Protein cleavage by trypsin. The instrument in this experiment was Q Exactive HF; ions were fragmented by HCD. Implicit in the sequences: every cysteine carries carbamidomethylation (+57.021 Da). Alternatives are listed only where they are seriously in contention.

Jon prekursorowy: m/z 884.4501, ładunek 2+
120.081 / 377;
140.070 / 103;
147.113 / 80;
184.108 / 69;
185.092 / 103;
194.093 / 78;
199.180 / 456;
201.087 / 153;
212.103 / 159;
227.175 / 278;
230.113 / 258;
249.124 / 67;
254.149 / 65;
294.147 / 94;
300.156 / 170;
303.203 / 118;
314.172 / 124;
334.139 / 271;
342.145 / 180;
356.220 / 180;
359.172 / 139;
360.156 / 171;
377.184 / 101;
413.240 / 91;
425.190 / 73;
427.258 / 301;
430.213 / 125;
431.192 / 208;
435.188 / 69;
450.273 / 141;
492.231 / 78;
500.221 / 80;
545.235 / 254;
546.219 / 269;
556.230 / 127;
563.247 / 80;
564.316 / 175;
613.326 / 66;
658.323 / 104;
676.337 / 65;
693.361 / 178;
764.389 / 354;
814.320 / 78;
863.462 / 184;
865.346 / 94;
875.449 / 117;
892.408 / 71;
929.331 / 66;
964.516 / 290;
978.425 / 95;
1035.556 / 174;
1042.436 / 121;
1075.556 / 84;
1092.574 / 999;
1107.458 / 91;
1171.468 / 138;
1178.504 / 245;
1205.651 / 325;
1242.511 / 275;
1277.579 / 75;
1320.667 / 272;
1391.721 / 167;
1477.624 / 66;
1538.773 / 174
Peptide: QTFADIGATVAENFGVK [0.99]
PTMs: none
Elemental formula: C79H122N20O26
Theoretical neutral mass: 1766.8839 Da
Precursor error: +1.0 ppm
Explained intensity: 63%
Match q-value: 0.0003
Order not shown by the fragments: Q1-T2, G15-V16
Identified fragments:
120.081 / 377 [immonium F];
140.070 / 103 [unassigned];
147.113 / 80 [y1];
184.108 / 69 [unassigned];
185.092 / 103 [unassigned];
194.093 / 78 [unassigned];
199.180 / 456 [unassigned];
201.087 / 153 [int AE];
212.103 / 159 [b2-18];
227.175 / 278 [unassigned];
230.113 / 258 [b2];
249.124 / 67 [int TF];
254.149 / 65 [unassigned];
294.147 / 94 [unassigned];
300.156 / 170 [int ADI];
303.203 / 118 [y3];
314.172 / 124 [unassigned];
334.139 / 271 [int FAD];
342.145 / 180 [unassigned];
356.220 / 180 [unassigned];
359.172 / 139 [b3-18];
360.156 / 171 [b3-17];
377.184 / 101 [b3];
413.240 / 91 [unassigned];
425.190 / 73 [unassigned];
427.258 / 301 [unassigned];
430.213 / 125 [b4-18];
431.192 / 208 [b4-17];
435.188 / 69 [int TFAD];
450.273 / 141 [y4];
492.231 / 78 [unassigned];
500.221 / 80 [unassigned];
545.235 / 254 [b5-18];
546.219 / 269 [b5-17];
556.230 / 127 [unassigned];
563.247 / 80 [b5];
564.316 / 175 [y5];
613.326 / 66 [unassigned];
658.323 / 104 [b6-18];
676.337 / 65 [b6];
693.361 / 178 [y6];
764.389 / 354 [y7];
814.320 / 78 [unassigned];
863.462 / 184 [y8];
865.346 / 94 [unassigned];
875.449 / 117 [prec-18(2+)];
892.408 / 71 [unassigned];
929.331 / 66 [unassigned];
964.516 / 290 [y9];
978.425 / 95 [unassigned];
1035.556 / 174 [y10];
1042.436 / 121 [unassigned];
1075.556 / 84 [b11];
1092.574 / 999 [y11];
1107.458 / 91 [unassigned];
1171.468 / 138 [unassigned];
1178.504 / 245 [unassigned];
1205.651 / 325 [y12];
1242.511 / 275 [unassigned];
1277.579 / 75 [unassigned];
1320.667 / 272 [y13];
1391.721 / 167 [y14];
1477.624 / 66 [unassigned];
1538.773 / 174 [y15]